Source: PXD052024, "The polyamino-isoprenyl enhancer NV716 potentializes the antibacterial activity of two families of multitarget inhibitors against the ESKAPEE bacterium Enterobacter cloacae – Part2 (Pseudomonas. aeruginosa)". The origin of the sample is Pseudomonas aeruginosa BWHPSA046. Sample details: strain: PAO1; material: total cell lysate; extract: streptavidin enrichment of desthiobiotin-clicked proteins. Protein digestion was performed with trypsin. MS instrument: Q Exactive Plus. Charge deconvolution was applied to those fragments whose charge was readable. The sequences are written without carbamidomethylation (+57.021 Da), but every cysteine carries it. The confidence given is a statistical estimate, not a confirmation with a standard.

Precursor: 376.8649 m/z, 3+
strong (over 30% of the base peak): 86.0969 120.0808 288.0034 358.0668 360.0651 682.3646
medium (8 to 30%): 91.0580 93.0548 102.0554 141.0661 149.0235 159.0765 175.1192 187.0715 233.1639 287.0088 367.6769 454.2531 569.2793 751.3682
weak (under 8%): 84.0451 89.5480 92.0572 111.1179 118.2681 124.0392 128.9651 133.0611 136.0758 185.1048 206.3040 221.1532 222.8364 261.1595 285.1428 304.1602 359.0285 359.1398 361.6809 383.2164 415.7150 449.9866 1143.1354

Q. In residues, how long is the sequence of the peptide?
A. Residues: 10.

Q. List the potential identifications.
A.
- GELFLDAHAR - 99%

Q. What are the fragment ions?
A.
imm(E-H2O)	84.05
imm(L/I)	86.10
imm(E)	102.06
imm(F)	120.08
a_2	159.08
y_1	175.12
b_2	187.07
y_5++	285.14
y_3	383.22
y_4	454.25
y_5	569.28
y_6	682.36

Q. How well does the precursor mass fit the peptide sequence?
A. The computed m/z is 376.8647; the error is therefore +0.5 ppm.

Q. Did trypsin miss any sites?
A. There are none.

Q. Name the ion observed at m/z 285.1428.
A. Identity of m/z 285.1428: y_5++ - the last 5 residues (DAHAR), charge 2+.